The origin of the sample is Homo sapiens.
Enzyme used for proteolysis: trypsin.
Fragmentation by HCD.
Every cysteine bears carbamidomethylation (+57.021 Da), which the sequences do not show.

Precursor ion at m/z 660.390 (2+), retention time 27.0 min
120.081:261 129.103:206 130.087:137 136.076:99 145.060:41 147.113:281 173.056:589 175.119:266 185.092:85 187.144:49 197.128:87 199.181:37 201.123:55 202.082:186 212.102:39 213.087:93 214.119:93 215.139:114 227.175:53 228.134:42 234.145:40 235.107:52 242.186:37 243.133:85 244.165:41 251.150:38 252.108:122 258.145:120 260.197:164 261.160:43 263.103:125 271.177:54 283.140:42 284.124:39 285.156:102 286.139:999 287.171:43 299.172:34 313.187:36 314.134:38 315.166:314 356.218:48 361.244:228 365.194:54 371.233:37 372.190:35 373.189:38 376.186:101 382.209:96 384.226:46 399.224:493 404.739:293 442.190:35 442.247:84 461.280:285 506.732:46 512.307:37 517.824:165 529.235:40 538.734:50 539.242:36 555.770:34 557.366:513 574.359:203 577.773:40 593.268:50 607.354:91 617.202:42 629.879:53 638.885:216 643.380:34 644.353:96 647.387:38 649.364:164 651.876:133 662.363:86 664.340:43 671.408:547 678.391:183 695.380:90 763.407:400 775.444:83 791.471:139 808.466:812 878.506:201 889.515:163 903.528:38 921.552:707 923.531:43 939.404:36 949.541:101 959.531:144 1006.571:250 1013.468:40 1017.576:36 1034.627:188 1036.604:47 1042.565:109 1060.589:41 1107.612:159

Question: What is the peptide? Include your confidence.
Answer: {"(carb)-ELILHNPVTLK": "firm"}

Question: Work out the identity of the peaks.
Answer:
129.10	y1-18
130.09	y1-17
145.06	a1
147.11	y1
173.06	b1
187.14	int(TL-28)
197.13	int(PV)
199.18	int(LI-28)
201.12	int(VT)
212.10	int(NP)
215.14	int(TL)
227.18	int(LI)
242.19	y2-18
251.15	int(LH)
252.11	int(HN)
258.15	a2
260.20	y2
286.14	b2
361.24	y3
365.19	int(LHN)
371.23	a3
382.21	b6(2+)
399.22	b3
404.74	y7(2+)
461.28	y8(2+)
512.31	b4
517.82	y9(2+)
557.37	y5
574.36	y10(2+)
649.36	b5
651.88	parent-17(2+)
671.41	y6
763.41	b6
808.47	y7
921.55	y8
959.53	b8
1034.63	y9
1042.57	b9-18

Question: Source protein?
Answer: Probable ATP-dependent RNA helicase DDX56 (DDX56, Q9NY93), residues 209 to 219.

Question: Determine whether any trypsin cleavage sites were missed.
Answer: It has none.